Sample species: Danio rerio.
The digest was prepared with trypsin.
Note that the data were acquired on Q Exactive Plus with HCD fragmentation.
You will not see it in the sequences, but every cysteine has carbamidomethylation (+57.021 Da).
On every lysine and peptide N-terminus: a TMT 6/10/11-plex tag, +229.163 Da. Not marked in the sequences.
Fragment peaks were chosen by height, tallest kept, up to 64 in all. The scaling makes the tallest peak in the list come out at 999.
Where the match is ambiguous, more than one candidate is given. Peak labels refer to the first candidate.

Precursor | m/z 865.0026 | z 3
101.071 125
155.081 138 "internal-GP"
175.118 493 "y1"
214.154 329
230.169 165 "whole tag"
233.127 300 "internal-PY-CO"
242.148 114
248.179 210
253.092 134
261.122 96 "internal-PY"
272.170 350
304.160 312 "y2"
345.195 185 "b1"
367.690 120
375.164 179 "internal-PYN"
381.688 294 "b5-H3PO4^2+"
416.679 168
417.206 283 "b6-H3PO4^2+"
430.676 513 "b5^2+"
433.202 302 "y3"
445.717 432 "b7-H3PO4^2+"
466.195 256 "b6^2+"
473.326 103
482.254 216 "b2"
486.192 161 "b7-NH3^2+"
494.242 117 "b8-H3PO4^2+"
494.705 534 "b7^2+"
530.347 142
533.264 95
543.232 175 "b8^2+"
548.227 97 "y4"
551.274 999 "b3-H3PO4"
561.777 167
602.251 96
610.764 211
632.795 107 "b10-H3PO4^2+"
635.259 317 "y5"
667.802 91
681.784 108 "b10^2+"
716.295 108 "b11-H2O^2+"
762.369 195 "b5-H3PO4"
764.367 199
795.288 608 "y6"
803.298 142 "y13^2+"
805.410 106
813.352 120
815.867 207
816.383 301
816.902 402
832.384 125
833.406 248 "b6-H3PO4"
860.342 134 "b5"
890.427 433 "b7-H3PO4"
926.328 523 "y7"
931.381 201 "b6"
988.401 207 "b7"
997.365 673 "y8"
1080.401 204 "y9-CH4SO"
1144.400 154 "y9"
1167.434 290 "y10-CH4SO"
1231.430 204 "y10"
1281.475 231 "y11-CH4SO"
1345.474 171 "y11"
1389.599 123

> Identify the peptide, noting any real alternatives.
DHS(ph)PNAGPYNSM(ox)AMCSDEER
Confidence: 0.99

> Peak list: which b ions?
b1, b2, b5, b6, b7, b8 and b10.

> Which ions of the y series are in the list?
y1, y2, y3, y4, y5, y6, y7, y8, y9, y10, y11 and y13.

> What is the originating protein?
Pre-mRNA 3'-end-processing factor FIP1 (fip1l1, Q5XJD3), residues 460 to 479; number of other genes with the same peptide: 1.

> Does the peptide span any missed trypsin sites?
Missed sites: 0.